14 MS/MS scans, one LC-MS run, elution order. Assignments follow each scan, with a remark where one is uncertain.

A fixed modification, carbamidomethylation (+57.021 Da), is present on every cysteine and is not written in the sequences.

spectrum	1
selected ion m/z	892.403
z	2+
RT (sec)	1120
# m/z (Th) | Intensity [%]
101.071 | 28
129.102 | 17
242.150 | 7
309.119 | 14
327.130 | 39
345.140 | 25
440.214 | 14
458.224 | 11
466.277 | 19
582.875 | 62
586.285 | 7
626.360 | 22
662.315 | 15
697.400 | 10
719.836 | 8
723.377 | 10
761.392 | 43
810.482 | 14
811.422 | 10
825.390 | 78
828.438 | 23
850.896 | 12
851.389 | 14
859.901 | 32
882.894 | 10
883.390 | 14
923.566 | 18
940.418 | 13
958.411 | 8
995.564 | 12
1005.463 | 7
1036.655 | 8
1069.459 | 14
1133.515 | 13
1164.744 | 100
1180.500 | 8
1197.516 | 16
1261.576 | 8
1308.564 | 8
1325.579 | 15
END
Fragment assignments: [(466.277, "y3"), (825.390, "y6"), (940.418, "y7"), (1069.459, "y8"), (1197.516, "y9"), (1325.579, "y10"), (719.836, "y11^2+"), (345.140, "b3"), (458.224, "b4"), (586.285, "b5"), (958.411, "b8"), (129.102, "y1-H2O"), (761.392, "y6-CH4SO"), (1005.463, "y8-CH4SO"), (1133.515, "y9-CH4SO"), (1180.500, "y9-NH3"), (1261.576, "y10-CH4SO"), (1308.564, "y10-NH3"), (327.130, "b3-H2O"), (440.214, "b4-H2O"), (859.901, "precursor-CH4SO^2+"), (882.894, "precursor-H2O^2+"), (883.390, "precursor-NH3^2+"), (101.071, "imm. Q")]
ID: ESQLQQEDPM[+15.9949]DRYK selected as M+1
How sure: probable
Alternative assignments: ESQLQQEDP[+15.9949]MDRYK selected as M+1, unlikely
Source protein: Rab GTPase-activating protein 1-like (RABGAP1L, Q5R372)
Measured neutral mass: 1782.791 Da (M+1 peak)
Order taken from the database: E1-Q3, P9-D11, R12-K14

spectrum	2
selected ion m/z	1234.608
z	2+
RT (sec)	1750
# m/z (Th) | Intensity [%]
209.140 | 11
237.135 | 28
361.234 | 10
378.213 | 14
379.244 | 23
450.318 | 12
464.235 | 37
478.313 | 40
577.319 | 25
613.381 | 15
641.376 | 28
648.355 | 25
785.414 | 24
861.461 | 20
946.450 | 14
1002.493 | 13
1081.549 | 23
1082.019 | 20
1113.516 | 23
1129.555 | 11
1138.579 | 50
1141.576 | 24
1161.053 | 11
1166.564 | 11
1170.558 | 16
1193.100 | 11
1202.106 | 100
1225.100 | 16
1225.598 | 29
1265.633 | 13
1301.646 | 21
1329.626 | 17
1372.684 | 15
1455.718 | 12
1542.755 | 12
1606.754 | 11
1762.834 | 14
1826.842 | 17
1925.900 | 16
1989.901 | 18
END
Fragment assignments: [(464.235, "y4"), (577.319, "y5"), (648.355, "y6"), (785.414, "y7"), (1138.579, "y11"), (1301.646, "y12"), (1372.684, "y13"), (1606.754, "y15"), (1826.842, "y17"), (1989.901, "y18"), (1113.516, "y20^2+"), (379.244, "b3"), (478.313, "b4"), (641.376, "b5"), (861.461, "b7"), (1166.564, "b10"), (1329.626, "b11"), (1002.493, "b18^2+"), (1161.053, "b21^2+"), (1455.718, "y14-CH4SO"), (1542.755, "y15-CH4SO"), (1762.834, "y17-CH4SO"), (1925.900, "y18-CH4SO"), (361.234, "b3-H2O"), (1265.633, "b11-CH4SO"), (450.318, "a4"), (613.381, "a5"), (1202.106, "precursor-CH4SO^2+"), (1225.100, "precursor-H2O^2+"), (1225.598, "precursor-NH3^2+"), (209.140, "HV-CO internal"), (237.135, "HV internal")]
ID: KIHVYGYSM[+15.9949]AYGPAQHAISTEK selected as M+1
How sure: confident
Alternative assignments: nothing close
Source protein: 14 kDa phosphohistidine phosphatase (PHPT1, Q9NRX4)
Measured neutral mass: 2467.201 Da (M+1 peak)
Order taken from the database: K1-I2, G6-Y7, S8-M9, G12-Q15, S19-E21

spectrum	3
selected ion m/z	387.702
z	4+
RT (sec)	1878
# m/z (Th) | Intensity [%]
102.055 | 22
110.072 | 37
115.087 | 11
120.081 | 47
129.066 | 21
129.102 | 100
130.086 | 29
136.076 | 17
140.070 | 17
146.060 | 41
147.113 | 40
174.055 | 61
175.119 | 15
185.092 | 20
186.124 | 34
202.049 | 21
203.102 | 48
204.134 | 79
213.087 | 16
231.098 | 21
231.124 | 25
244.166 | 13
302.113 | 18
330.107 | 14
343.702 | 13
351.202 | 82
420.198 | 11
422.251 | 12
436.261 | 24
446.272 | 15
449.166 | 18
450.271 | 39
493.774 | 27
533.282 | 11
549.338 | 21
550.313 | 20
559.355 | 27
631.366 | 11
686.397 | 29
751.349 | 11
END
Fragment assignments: [(147.113, "y1"), (204.134, "y2"), (351.202, "y3"), (450.271, "y4"), (549.338, "y5"), (686.397, "y6"), (343.702, "y6^2+"), (436.261, "y8^2+"), (493.774, "y9^2+"), (550.313, "y10^2+"), (231.098, "b2"), (449.166, "b3"), (129.102, "y1-H2O"), (130.086, "y1-NH3"), (186.124, "y2-H2O"), (213.087, "b2-H2O"), (203.102, "a2"), (422.251, "GKHV internal"), (102.055, "imm. E"), (110.072, "imm. H"), (120.081, "imm. F")]
ID: TEW[+31.9898]LDGKHVVFGK
How sure: probable
Alternative assignments: nothing close
Source protein: Peptidyl-prolyl cis-trans isomerase A (PPIA, P62937)
Measured neutral mass: 1546.779 Da
Order taken from the database: T1-E2, G6-K7

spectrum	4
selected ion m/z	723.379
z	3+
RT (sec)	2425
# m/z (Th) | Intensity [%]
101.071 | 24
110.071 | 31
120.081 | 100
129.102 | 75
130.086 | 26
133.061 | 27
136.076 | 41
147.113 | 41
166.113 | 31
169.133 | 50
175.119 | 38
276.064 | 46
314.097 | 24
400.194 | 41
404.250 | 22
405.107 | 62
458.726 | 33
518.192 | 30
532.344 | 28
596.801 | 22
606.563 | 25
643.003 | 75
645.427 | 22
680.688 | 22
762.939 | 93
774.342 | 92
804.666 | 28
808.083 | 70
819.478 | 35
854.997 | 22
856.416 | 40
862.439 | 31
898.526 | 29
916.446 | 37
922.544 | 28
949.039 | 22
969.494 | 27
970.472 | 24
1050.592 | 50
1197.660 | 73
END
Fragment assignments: [(147.113, "y1"), (404.250, "y4"), (532.344, "y5"), (645.427, "y6"), (1050.592, "y10"), (1197.660, "y11"), (276.064, "b2"), (405.107, "b3"), (518.192, "b4"), (774.342, "b6"), (970.472, "b8"), (129.102, "y1-H2O"), (130.086, "y1-NH3"), (101.071, "imm. Q"), (120.081, "imm. F"), (136.076, "imm. Y")]
ID: DCEIKQPVFGANYIKGTVK selected as M+1
How sure: confident
Alternative assignments: nothing close
Source protein: WW domain-binding protein 2 (WBP2, Q969T9)
Measured neutral mass: 2167.115 Da (M+1 peak)
Order taken from the database: D1-C2, K5-Q6, P7-V8, G10-Y13, G16-V18

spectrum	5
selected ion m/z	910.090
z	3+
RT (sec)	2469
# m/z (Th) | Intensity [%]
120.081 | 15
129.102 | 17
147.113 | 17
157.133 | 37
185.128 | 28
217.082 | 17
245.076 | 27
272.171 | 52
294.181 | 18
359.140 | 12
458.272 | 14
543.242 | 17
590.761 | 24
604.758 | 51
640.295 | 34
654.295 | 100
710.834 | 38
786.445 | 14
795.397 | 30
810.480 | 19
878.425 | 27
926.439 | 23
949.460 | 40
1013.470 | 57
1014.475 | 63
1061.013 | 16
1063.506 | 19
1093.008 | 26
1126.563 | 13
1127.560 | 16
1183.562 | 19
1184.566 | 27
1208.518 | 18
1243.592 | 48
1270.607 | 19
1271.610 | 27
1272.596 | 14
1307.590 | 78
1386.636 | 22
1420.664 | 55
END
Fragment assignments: [(147.113, "y1"), (294.181, "y2"), (949.460, "y8"), (1063.506, "y9"), (1093.008, "y18^2+"), (185.128, "b2"), (543.242, "b5"), (640.295, "b6"), (1208.518, "b10"), (604.758, "b10^2+"), (1307.590, "b11"), (654.295, "b11^2+"), (1420.664, "b12"), (710.834, "b12^2+"), (129.102, "y1-H2O"), (1243.592, "y11-CH4SO"), (1061.013, "y18-CH4SO^2+"), (157.133, "a2"), (217.082, "TD internal"), (359.140, "PM[+15.9949]N internal"), (120.081, "imm. F")]
ID: ALENDPDCRHVIPM[+15.9949]NPNTDDLFK selected as M+1
How sure: likely
Alternative assignments: nothing close
Measured neutral mass: 2727.248 Da (M+1 peak)

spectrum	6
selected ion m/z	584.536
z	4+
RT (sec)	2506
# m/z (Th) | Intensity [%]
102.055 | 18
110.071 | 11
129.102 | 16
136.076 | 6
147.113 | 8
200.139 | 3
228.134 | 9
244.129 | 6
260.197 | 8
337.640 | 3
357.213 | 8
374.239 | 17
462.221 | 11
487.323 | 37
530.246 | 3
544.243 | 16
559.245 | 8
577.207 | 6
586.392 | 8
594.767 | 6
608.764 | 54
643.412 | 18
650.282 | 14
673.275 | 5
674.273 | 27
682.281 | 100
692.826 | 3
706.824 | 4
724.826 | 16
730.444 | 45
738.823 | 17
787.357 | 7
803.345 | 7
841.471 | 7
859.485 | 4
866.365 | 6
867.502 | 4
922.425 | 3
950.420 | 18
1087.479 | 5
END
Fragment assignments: [(147.113, "y1"), (260.197, "y2"), (374.239, "y3"), (487.323, "y4"), (586.392, "y5"), (643.412, "y6"), (730.444, "y7"), (859.485, "y8"), (559.245, "b5"), (674.273, "b6"), (337.640, "b6^2+"), (787.357, "b7"), (950.420, "b8"), (1087.479, "b9"), (544.243, "b9^2+"), (608.764, "b10^2+"), (682.281, "b11^2+"), (738.823, "b12^2+"), (803.345, "b13^2+"), (129.102, "y1-H2O"), (357.213, "y3-NH3"), (841.471, "y8-H2O"), (673.275, "b11-H2O^2+"), (866.365, "b15-H2O^2+"), (922.425, "a8"), (200.139, "IN-CO internal"), (228.134, "IN internal"), (244.129, "SGV internal"), (577.207, "YHEM[+15.9949] internal"), (102.055, "imm. E"), (110.071, "imm. H"), (136.076, "imm. Y")]
ID: TREGN[+0.9840]DLYHEM[+15.9949]IESGVINLK
How sure: probable
Alternative assignments: nothing close
Source protein: ATP synthase F(1) complex subunit beta, mitochondrial (ATP5F1B, P06576)
Measured neutral mass: 2334.115 Da
Order taken from the database: T1-N5

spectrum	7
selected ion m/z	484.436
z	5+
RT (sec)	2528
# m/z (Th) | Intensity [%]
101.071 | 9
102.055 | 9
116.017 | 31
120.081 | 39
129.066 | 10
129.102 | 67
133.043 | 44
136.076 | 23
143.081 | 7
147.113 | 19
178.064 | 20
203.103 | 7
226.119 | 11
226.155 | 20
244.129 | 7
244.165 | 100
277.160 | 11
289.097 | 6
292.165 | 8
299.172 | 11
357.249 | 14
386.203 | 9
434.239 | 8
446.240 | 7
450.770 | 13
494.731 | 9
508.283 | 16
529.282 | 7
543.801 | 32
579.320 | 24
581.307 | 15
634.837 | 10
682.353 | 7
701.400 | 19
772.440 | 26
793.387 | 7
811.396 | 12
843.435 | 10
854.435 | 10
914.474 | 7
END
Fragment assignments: [(147.113, "y1"), (244.165, "y2"), (357.249, "y3"), (701.400, "y6"), (772.440, "y7"), (450.770, "y8^2+"), (508.283, "y9^2+"), (543.801, "y10^2+"), (579.320, "y11^2+"), (292.165, "b2"), (434.239, "b4"), (581.307, "b5"), (682.353, "b6"), (811.396, "b7"), (129.102, "y1-H2O"), (226.155, "y2-H2O"), (634.837, "y12-NH3^2+"), (793.387, "b7-H2O"), (143.081, "AA internal"), (244.129, "DK internal"), (289.097, "CQ internal"), (386.203, "AADK internal"), (101.071, "imm. Q"), (102.055, "imm. E"), (120.081, "imm. F"), (133.043, "imm. C(cam)"), (136.076, "imm. Y")]
ID: YKAAFTECCQAADKAACLLPK selected as M+2
How sure: confident
Alternative assignments: nothing close
Source protein: Albumin (ALB, P02768)
Measured neutral mass: 2417.144 Da (M+2 peak)
Order taken from the database: Y1-K2, C8-Q10, A16-L18

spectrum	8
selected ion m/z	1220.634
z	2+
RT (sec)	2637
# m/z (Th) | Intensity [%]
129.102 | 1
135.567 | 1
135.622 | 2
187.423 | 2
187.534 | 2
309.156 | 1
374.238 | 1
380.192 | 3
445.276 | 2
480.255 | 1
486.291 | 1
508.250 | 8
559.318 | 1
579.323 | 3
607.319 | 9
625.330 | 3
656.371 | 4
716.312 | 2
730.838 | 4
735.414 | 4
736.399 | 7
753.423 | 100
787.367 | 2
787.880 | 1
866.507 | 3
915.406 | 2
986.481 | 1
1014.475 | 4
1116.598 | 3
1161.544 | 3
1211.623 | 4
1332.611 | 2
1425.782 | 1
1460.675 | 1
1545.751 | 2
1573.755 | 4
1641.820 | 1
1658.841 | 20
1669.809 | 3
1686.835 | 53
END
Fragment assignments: [(374.238, "y3"), (445.276, "y4"), (559.318, "y5"), (656.371, "y6"), (753.423, "y7"), (866.507, "y8"), (1425.782, "y13"), (716.312, "b6"), (915.406, "b8"), (1014.475, "b9"), (1161.544, "b10"), (1332.611, "b12"), (1460.675, "b13"), (730.838, "b13^2+"), (1573.755, "b14"), (1686.835, "b15"), (129.102, "y1-H2O"), (736.399, "y7-NH3"), (1669.809, "b15-NH3"), (986.481, "a9"), (1545.751, "a14"), (1658.841, "a15"), (1211.623, "precursor-NH3^2+"), (309.156, "PPN internal"), (380.192, "PPNA internal"), (508.250, "PPNAQ internal"), (607.319, "PPNAQV internal")]
ID: RAACQEAQVFGNQLIPPNAQVK selected as M+1
How sure: confident
Alternative assignments: nothing close
Source protein: Acylglycerol kinase, mitochondrial (AGK, Q53H12)
Measured neutral mass: 2439.253 Da (M+1 peak)
Order taken from the database: R1-E6, A7-Q8, G11-N12, Q20-K22

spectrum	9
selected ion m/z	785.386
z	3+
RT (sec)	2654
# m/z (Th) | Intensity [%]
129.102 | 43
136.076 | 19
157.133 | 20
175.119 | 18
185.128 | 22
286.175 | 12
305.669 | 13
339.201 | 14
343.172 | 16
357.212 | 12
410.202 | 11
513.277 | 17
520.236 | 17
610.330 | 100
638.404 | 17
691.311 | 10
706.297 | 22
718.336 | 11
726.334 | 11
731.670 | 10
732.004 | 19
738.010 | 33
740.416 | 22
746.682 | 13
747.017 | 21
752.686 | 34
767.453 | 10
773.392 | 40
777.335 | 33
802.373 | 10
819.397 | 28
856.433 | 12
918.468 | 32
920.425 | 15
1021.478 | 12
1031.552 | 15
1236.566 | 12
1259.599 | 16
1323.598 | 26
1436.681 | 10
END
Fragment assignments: [(175.119, "y1"), (343.172, "y3"), (513.277, "y5"), (610.330, "y6"), (305.669, "y6^2+"), (773.392, "y7"), (920.425, "y8"), (1021.478, "y9"), (1236.566, "y12"), (1323.598, "y13"), (1436.681, "y14"), (357.212, "b3"), (819.397, "b7"), (410.202, "b7^2+"), (918.468, "b8"), (1031.552, "b9"), (856.433, "y8-CH4SO"), (1259.599, "y13-CH4SO"), (339.201, "b3-H2O"), (802.373, "b7-NH3"), (157.133, "IA-CO internal"), (185.128, "IA internal"), (136.076, "imm. Y")]
ID: KDLYANNVLSGGTTM[+15.9949]YPGIAD[-18.0106]R
How sure: probable
Alternative assignments: nothing close
Measured neutral mass: 2353.136 Da
Order taken from the database: K1-L3, Y4-N7, G11-T13, G18-I19, A20-D21

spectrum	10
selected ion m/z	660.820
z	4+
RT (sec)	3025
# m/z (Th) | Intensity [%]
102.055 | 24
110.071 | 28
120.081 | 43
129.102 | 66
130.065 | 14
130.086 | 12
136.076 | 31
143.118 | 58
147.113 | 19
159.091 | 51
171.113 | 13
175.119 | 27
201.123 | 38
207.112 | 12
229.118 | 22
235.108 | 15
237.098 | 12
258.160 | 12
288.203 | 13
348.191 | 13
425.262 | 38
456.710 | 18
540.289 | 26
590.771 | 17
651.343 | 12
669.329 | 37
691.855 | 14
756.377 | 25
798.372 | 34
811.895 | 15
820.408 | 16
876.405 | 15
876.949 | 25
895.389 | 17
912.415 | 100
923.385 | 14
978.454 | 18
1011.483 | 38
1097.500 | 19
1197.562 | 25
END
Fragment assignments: [(175.119, "y1"), (288.203, "y2"), (425.262, "y3"), (540.289, "y4"), (669.329, "y5"), (798.372, "y6"), (912.415, "y7"), (456.710, "y7^2+"), (1011.483, "y8"), (1197.562, "y9"), (171.113, "b2"), (895.389, "y7-NH3"), (590.771, "y9-NH3^2+"), (143.118, "a2"), (207.112, "SF-CO internal"), (235.108, "SF internal"), (348.191, "SFL internal"), (102.055, "imm. E"), (110.071, "imm. H"), (120.081, "imm. F"), (159.091, "imm. W")]
ID: GIW[+31.9898]HNDNKSFLVWVNEEDHLR
How sure: likely
Alternative assignments: nothing close
Measured neutral mass: 2639.251 Da

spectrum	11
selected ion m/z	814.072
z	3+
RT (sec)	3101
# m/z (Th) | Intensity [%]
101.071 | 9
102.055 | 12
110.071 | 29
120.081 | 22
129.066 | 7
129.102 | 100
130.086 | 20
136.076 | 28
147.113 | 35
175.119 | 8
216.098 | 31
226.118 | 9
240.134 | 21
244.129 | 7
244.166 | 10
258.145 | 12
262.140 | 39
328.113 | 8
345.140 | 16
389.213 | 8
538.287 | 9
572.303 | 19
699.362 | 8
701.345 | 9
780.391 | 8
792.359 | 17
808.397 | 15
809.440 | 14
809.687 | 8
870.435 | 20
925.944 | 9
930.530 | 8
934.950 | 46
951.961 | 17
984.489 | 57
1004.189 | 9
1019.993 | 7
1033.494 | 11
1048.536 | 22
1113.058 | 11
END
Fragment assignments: [(147.113, "y1"), (262.140, "y2"), (538.287, "y4"), (870.435, "y14^2+"), (934.950, "y15^2+"), (984.489, "y16^2+"), (1048.536, "y17^2+"), (699.362, "y17^3+"), (1113.058, "y18^2+"), (780.391, "y19^3+"), (216.098, "b2"), (345.140, "b3"), (572.303, "b5"), (701.345, "b6"), (951.961, "b16^2+"), (1033.494, "b17^2+"), (129.102, "y1-H2O"), (130.086, "y1-NH3"), (244.129, "y2-H2O"), (925.944, "y15-H2O^2+"), (328.113, "b3-NH3"), (808.397, "precursor-NH3^3+"), (240.134, "EK-H2O internal"), (258.145, "EK internal"), (101.071, "imm. Q"), (102.055, "imm. E"), (120.081, "imm. F"), (136.076, "imm. Y")]
ID: TNEKVELQELNDRFAN[+0.9840]YIDK
How sure: likely
Alternative assignments: TNEKVELQ[+0.9840]ELNDRFANYIDK, unlikely; TNEKVELQELN[+0.9840]DRFANYIDK, unlikely
Source protein: Vimentin (VIM, P08670)
Measured neutral mass: 2439.194 Da

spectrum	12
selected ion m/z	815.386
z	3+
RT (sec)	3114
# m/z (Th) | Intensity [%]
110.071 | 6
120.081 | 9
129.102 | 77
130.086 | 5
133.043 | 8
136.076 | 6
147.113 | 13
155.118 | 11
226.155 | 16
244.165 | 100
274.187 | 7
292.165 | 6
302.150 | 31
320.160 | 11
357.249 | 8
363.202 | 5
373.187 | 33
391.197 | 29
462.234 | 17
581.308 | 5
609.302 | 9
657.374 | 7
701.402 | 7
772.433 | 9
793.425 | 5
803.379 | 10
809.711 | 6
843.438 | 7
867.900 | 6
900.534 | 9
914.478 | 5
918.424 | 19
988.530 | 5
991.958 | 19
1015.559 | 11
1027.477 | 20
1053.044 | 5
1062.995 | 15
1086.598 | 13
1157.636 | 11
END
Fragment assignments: [(147.113, "y1"), (244.165, "y2"), (357.249, "y3"), (701.402, "y6"), (772.433, "y7"), (900.534, "y8"), (1015.559, "y9"), (1086.598, "y10"), (1157.636, "y11"), (803.379, "y14^2+"), (867.900, "y15^2+"), (918.424, "y16^2+"), (991.958, "y17^2+"), (1027.477, "y18^2+"), (1062.995, "y19^2+"), (320.160, "b2"), (391.197, "b3"), (462.234, "b4"), (609.302, "b5"), (129.102, "y1-H2O"), (130.086, "y1-NH3"), (226.155, "y2-H2O"), (302.150, "b2-H2O"), (373.187, "b3-H2O"), (292.165, "a2"), (363.202, "a3"), (581.308, "a5"), (809.711, "precursor-NH3^3+"), (120.081, "imm. F"), (133.043, "imm. C(cam)"), (136.076, "imm. Y")]
ID: [+27.9949]-YKAAFTECCQAADKAACLLPK
How sure: probable
Alternative assignments: nothing close
Source protein: Albumin (ALB, P02768)
Measured neutral mass: 2443.136 Da
Order taken from the database: Y1-K2, C8-Q10, A16-L18

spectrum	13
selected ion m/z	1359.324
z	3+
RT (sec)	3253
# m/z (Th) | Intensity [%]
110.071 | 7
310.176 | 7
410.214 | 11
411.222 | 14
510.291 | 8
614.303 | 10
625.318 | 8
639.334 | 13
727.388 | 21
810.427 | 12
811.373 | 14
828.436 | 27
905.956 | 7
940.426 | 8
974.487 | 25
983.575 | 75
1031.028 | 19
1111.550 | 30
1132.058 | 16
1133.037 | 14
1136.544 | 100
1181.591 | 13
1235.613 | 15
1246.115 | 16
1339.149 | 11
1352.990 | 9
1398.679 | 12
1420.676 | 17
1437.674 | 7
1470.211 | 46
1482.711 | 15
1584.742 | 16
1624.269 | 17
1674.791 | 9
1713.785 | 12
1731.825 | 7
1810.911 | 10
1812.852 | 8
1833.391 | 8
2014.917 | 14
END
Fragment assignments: [(310.176, "y2"), (411.222, "y3"), (510.291, "y4"), (639.334, "y5"), (940.426, "y8"), (1136.544, "y10"), (1235.613, "y11"), (1398.679, "y12"), (1584.742, "y14"), (1713.785, "y15"), (1812.852, "y16"), (2014.917, "y18"), (1133.037, "y20^2+"), (1482.711, "y27^2+"), (1624.269, "y30^2+"), (1674.791, "y31^2+"), (1833.391, "y34^2+"), (410.214, "b4"), (614.303, "b6"), (727.388, "b7"), (828.436, "b8"), (1111.550, "b11"), (1437.674, "b15"), (1810.911, "b18"), (905.956, "b18^2+"), (974.487, "b19^2+"), (1031.028, "b20^2+"), (1132.058, "b22^2+"), (1181.591, "b23^2+"), (1246.115, "b24^2+"), (1339.149, "b26^2+"), (1420.676, "b27^2+"), (1470.211, "b28^2+"), (810.427, "b8-H2O"), (1352.990, "precursor-H2O^3+"), (110.071, "imm. H")]
ID: SKGHGFITPADGGPDIFLHISDVEGEYVPVEGDEVTYK selected as M+1
How sure: confident
Alternative assignments: nothing close
Source protein: Calcium-regulated heat-stable protein 1 (CARHSP1, Q9Y2V2)
Measured neutral mass: 4074.950 Da (M+1 peak)
Order taken from the database: S1-H4, G5-F6, P9-D11, G12-D15, I16-L18, S21-D22, G25-E26, P29-V30, E31-D33, Y37-K38

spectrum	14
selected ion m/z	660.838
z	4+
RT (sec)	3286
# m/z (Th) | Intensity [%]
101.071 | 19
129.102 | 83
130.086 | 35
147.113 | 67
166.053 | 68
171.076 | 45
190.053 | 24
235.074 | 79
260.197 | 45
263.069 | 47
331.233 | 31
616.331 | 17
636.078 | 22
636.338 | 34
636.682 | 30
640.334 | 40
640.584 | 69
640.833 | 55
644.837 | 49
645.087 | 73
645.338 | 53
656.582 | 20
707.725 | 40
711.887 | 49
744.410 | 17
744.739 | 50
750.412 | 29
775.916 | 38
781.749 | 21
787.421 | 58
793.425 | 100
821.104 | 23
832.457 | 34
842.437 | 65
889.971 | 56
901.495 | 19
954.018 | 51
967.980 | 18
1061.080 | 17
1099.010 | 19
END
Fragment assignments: [(147.113, "y1"), (260.197, "y2"), (331.233, "y3"), (901.495, "y8"), (711.887, "y12^2+"), (775.916, "y13^2+"), (832.457, "y14^2+"), (889.971, "y15^2+"), (954.018, "y16^2+"), (1061.080, "y18^2+"), (707.725, "y18^3+"), (750.412, "y19^3+"), (793.425, "y20^3+"), (842.437, "y21^3+"), (263.069, "b2"), (1099.010, "b18^2+"), (129.102, "y1-H2O"), (130.086, "y1-NH3"), (235.074, "a2"), (644.837, "precursor-CH4SO^4+"), (656.582, "precursor-NH3^4+"), (101.071, "imm. Q"), (645.087, "precursor-CH4SO^4+ isotope"), (645.338, "precursor-CH4SO^4+ 2nd isotope")]
ID: N[+0.9840]M[+15.9949]EQTIKDLQHRLDEAEQIALK
How sure: probable
Alternative assignments: nothing close
Measured neutral mass: 2639.323 Da
Order taken from the database: T5-I6, H11-D14, E15-Q18

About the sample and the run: The sample material stems from Homo sapiens. Sample details: material: right atrium biopsy; clinical group: mitral valve regurgitation; fraction: 1. The digest was prepared with trypsin. Fragmentation by HCD; spectra measured on Q Exactive.